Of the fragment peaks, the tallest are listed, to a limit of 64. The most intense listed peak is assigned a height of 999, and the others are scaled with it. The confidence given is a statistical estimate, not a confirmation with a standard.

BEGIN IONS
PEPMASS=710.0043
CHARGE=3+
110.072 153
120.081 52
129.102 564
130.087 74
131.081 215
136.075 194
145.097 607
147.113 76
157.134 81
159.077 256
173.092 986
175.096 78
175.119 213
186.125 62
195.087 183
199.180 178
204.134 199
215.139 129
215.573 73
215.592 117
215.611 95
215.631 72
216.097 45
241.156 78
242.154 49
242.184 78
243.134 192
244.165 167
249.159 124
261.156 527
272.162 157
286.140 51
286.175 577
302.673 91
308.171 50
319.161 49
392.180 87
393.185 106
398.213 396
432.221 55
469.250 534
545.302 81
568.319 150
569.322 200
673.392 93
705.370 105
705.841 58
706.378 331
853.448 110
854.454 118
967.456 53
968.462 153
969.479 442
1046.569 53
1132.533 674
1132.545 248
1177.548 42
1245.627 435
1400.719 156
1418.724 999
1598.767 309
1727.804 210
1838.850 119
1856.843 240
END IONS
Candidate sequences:
* SAIEESTSDYDKEKIQER (confidence 0.70)
* SAIEESTSDYDKEKLQER (confidence 0.30)
What each peak is (top candidate): 131.08: a2 | 136.08: immonium Y | 159.08: b2 | 175.12: y1 | 244.17: a3 | 272.16: b3 | 432.22: y3 | 545.30: y4 | 673.39: y5 | 705.84: y11++ | 968.46: b17-H2O++ | 1598.77: y13 | 1727.80: y14 | 1838.85: y15-H2O | 1856.84: y15

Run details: Sample from Brachypodium distachyon. The sample: material: leaf; health: healthy; extract: co-immunoprecipitation eluate, in-gel trypsin digest. Proteins were cut into peptides with trypsin. Instrument | Q Exactive HF. Fragments with a clear isotope pattern were recalculated as singly charged ions.